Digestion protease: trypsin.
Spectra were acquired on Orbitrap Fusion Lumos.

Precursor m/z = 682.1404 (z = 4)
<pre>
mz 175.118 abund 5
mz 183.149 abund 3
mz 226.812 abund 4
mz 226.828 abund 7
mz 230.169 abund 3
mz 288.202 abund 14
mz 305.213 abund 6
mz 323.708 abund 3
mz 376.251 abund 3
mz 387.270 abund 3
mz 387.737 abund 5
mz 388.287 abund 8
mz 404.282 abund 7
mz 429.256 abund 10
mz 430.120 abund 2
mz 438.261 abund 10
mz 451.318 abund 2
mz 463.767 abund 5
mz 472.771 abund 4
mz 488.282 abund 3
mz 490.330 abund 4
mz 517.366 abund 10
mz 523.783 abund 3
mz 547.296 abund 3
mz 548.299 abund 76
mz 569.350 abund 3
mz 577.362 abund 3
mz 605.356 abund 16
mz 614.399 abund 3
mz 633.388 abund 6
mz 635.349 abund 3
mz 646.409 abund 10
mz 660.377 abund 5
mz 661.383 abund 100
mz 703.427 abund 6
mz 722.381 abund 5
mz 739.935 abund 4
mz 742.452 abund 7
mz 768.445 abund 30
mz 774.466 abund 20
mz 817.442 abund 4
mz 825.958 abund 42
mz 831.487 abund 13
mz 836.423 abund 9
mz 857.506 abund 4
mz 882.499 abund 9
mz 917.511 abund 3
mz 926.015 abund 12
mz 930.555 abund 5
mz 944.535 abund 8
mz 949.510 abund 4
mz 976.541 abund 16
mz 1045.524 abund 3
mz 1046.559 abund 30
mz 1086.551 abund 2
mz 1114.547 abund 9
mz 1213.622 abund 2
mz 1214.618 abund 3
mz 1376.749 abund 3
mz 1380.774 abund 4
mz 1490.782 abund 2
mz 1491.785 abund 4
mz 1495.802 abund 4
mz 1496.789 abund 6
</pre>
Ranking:
  [+304.2071]-AGDIITSLN[+0.9840]GK[+304.2071]PLNSFAELR | firm
PTMs: a TMTpro tag on the N-terminus, deamidation on N9 and a TMTpro tag on K11
Elemental formula: C109[13C]14H203N27[15N]4O37
Monoisotopic mass: 2724.5307 Da
Precursor error: +0.6 ppm
Explained intensity: 72%
Bonds covered: 17 of 19
Neutral mass: 2724.532 Da
Ion assignments:
175.118 → y1
288.202 → y2
488.282 → y4
635.349 → y5
722.381 → y6
836.423 → y7
949.510 → y8
1046.559 → y9
523.783 → y9(2+)
739.935 → y10(2+)
768.445 → y11(2+)
825.958 → y12(2+)
882.499 → y13(2+)
926.015 → y14(2+)
976.541 → y15(2+)
376.251 → b1
548.299 → b3
661.383 → b4
774.466 → b5
817.442 → y12-NH3(2+)
917.511 → y14-NH3(2+)
857.506 → b6-H2O
944.535 → b7-H2O
831.487 → b11-H2O(2+)
633.388 → a4
490.330 → internal GK[+304.2071]
605.356 → internal N[+0.9840]GK[+304.2071]
305.213 → cleaved tag